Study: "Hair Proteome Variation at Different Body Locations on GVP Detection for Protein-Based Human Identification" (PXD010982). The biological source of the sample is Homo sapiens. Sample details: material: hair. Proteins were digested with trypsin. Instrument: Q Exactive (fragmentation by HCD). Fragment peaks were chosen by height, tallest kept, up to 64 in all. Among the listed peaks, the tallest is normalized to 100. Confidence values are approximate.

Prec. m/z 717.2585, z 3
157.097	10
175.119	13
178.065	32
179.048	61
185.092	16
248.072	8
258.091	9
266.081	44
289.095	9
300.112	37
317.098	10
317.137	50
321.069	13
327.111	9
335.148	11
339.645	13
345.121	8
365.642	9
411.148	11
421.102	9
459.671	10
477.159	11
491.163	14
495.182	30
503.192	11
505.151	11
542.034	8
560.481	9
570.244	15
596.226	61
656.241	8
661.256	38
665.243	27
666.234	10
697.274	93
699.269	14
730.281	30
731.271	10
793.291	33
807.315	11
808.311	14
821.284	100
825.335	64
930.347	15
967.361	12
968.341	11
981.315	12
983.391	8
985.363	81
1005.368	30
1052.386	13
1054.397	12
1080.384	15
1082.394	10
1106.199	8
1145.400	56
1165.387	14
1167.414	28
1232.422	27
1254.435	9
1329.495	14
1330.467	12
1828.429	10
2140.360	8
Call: QESC(+57.02)C(+57.02)RPSC(+57.02)C(+57.02)QTTC(+57.02)C(+57.02)R
Match probability: 90%
Modified residues: carbamidomethylation on C4, carbamidomethylation on C5, carbamidomethylation on C9, carbamidomethylation on C10, carbamidomethylation on C14 and carbamidomethylation on C15
Calculated mass: 2148.7686 Da
Mass error: -6.9 ppm
Share of listed intensity explained: 51%
Bonds covered: 10 of 15
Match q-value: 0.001
From protein: Keratin-associated protein 4-3 (KRTAP4-3, Q9BYR4)
Location: 21-36
Observed mass: 2148.754 Da
Peptide ends: one end was not made by the enzyme
Order taken from the database: Q1-R6
Interpreted peaks: 157.097 = int PS-CO, 175.119 = y1, 185.092 = int PS, 248.072 = int SC(+57.02), 289.095 = int C(+57.02)Q, 317.137 = y2-H2O, 321.069 = int C(+57.02)C(+57.02), 327.111 = int PSC(+57.02)-H2O, 335.148 = y2, 345.121 = int PSC(+57.02), 411.148 = b6 2+, 495.182 = y3, 503.192 = b8 2+, 505.151 = int PSC(+57.02)C(+57.02), 596.226 = y4, 656.241 = y10-H2O 2+, 665.243 = y10 2+, 697.274 = y5, 807.315 = y6-H2O, 808.311 = y6-NH3, 825.335 = y6, 967.361 = y7-H2O, 968.341 = y7-NH3, 985.363 = y7, 1005.368 = b8, 1145.400 = y8, 1232.422 = y9, 1329.495 = y10